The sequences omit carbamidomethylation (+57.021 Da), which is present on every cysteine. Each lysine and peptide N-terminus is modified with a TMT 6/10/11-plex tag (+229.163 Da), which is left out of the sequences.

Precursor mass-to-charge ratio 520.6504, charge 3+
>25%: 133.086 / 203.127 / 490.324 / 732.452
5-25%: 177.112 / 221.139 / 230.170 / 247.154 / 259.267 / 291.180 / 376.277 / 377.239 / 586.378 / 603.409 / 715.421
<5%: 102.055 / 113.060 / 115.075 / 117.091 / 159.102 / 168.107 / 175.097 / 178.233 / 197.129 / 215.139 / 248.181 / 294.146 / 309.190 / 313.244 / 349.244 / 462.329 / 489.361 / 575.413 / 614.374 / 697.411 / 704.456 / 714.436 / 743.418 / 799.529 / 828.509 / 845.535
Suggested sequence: FLIELEN[Ammonia-loss]LK
Chance of being right: 75%
Close rivals: none in contention
Matched peaks: 102.055 is Imm-E, 230.170 is intact tag, 349.244 is a1+, 376.277 is y1+, 377.239 is b1+, 462.329 is a2+, 489.361 is y2+, 490.324 is b2+, 575.413 is a3+, 586.378 is y3+, 603.409 is b3+, 697.411 is y4-H2O+, 704.456 is a4+, 714.436 is b4-H2O+, 715.421 is y4+, 732.452 is b4+, 828.509 is y5+, 845.535 is b5+

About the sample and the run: The sample was taken from Bacillus subtilis PY79. The sample: strain: PY79; material: mature spores; extract: high pH reversed-phase peptide fraction; fraction: 6. The enzyme used for digestion was trypsin. These spectra were measured on Orbitrap Fusion.